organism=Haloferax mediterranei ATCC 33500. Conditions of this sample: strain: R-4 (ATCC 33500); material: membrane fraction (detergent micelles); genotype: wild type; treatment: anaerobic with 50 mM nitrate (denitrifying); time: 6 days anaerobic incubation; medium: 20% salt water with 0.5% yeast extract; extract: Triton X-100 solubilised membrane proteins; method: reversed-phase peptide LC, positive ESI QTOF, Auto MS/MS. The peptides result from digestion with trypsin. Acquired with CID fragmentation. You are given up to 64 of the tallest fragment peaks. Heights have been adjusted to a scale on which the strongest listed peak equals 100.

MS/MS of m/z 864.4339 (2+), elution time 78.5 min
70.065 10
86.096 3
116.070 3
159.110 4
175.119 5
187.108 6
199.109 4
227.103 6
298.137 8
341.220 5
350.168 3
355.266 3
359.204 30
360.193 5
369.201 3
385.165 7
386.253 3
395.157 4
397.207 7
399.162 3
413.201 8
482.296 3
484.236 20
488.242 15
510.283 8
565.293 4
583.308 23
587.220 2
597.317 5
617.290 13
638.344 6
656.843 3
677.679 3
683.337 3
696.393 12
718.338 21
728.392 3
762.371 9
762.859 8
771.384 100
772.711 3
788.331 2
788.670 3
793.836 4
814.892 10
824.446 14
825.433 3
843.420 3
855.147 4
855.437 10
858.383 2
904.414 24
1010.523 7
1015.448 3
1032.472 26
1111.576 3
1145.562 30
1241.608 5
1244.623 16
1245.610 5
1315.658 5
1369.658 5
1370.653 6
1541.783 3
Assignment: VSPEAVLQWTEEPSR
Reliability: confident, 99%
Competing matches: none
Molecular formula: C76H118N20O26; Precursor mass error: +0.4 ppm; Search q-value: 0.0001; Order not fixed by the main ion series: P3-E4, P13-S14
Assignments:
70.065 10 imm P
86.096 3 imm L/I
116.070 3 n/a
159.110 4 a2
175.119 5 y1
187.108 6 b2
199.109 4 internal PE-CO
227.103 6 internal PE
298.137 8 internal PEA
341.220 5 internal VLQ
350.168 3 n/a
355.266 3 n/a
359.204 30 y3
360.193 5 n/a
369.201 3 n/a
385.165 7 n/a
386.253 3 n/a
395.157 4 n/a
397.207 7 internal PEAV
399.162 3 n/a
413.201 8 b4
482.296 3 n/a
484.236 20 b5
488.242 15 y4
510.283 8 n/a
565.293 4 b6-H2O
583.308 23 b6
587.220 2 n/a
597.317 5 n/a
617.290 13 y5
638.344 6 n/a
656.843 3 n/a
677.679 3 n/a
683.337 3 n/a
696.393 12 b7
718.338 21 y6
728.392 3 n/a
762.371 9 y13-H2O(2+)
762.859 8 y13-NH3(2+)
771.384 100 y13(2+)
772.711 3 n/a
788.331 2 n/a
788.670 3 n/a
793.836 4 n/a
814.892 10 y14(2+)
824.446 14 b8
825.433 3 n/a
843.420 3 n/a
855.147 4 n/a
855.437 10 p-H2O(2+)
858.383 2 n/a
904.414 24 y7
1010.523 7 b9
1015.448 3 y8-NH3
1032.472 26 y8
1111.576 3 b10
1145.562 30 y9
1241.608 5 n/a
1244.623 16 y10
1245.610 5 n/a
1315.658 5 y11
1369.658 5 b12
1370.653 6 b12 isotope
1541.783 3 y13